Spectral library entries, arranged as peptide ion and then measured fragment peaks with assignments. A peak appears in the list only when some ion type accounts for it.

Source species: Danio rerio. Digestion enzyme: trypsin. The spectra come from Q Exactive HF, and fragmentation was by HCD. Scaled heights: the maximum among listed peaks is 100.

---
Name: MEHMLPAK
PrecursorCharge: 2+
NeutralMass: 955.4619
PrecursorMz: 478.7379
productMz: [147.112,315.201,348.697,398.146,642.274,696.383]
RelativeIntensity: [47,81,100,41,39,33]
ion: ["y1","y3","y6++","b3","b5","y6"]
Certainty: highly likely, 95%

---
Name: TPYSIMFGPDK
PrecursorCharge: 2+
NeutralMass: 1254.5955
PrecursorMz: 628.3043
productMz: [171.113,199.108,359.191,416.211,563.280,577.780,694.320,894.443,1057.506]
RelativeIntensity: [64,35,32,30,28,56,58,100,95]
ion: ["a2","b2","y3","y4","y5","y10++","y6","y8","y9"]
Certainty: almost certain, 99%

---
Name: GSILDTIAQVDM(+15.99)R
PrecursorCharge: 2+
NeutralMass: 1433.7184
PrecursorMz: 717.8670
productMz: [175.119,240.136,258.145,437.185,536.250,671.347,735.348,848.433,949.475,1000.509,1064.504]
RelativeIntensity: [44,100,53,35,36,57,95,45,35,48,94]
ion: ["y1","b3-H2O","b3","y3","y4","y6-CH4SO","y6","y7","y8","y9-CH4SO","y9"]
Certainty: almost certain, 99%